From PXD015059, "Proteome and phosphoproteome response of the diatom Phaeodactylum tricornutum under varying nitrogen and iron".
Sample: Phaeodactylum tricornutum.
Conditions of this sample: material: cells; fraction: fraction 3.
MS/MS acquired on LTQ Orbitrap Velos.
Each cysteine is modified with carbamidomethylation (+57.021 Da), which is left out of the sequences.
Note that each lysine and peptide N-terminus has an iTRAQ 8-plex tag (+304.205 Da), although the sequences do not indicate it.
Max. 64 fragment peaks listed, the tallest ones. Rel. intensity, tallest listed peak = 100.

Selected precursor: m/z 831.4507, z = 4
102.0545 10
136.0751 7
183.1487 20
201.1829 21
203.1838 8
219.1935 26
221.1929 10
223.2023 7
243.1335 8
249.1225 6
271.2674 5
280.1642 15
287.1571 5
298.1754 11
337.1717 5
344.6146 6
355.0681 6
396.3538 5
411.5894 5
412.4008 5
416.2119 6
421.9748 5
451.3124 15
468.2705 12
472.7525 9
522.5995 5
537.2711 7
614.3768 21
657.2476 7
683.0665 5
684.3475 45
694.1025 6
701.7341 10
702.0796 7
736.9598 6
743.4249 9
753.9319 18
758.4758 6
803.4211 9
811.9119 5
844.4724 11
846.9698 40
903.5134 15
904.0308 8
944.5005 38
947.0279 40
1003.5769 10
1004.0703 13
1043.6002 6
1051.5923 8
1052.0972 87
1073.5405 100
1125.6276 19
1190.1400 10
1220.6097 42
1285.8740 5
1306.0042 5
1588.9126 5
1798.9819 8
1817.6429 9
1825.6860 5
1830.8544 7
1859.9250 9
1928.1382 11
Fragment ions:
451.3124,y1 +K
614.3768,y2 +Y
743.4249,y3 +E
844.4724,y4 +T
753.9319,y7 2+ +KET
846.9698,y8 2+ +W
903.5134,y9 2+ +I
947.0279,y10 2+ +S
1003.5769,y11 2+ +I
1052.0972,y12 2+ +P
701.7341,y12 3+
1125.6276,y13 2+ +F
1190.1400,y14 2+ +E
468.2705,b1 +Y
684.3475,b3 +SE
944.5005,b5 +FI
1073.5405,b6 +E
1220.6097,b7 +F
243.1335,IE internal
280.1642,PIS-H2O internal
298.1754,PIS internal
537.2711,FIEF internal
102.0545,imm E
136.0751,imm Y
702.0796,y12 3+ isotope
1004.0703,y11 2+ isotope
Peptide matches: {"YSEFIEFPISIWKETTEYK": "99%"}
Molecular formula: C137[13C]21H236N31[15N]3O43 | Bond coverage: 14 of 18 | Order not fixed by the main ion series: S2-E3, F4-I5, K13-T15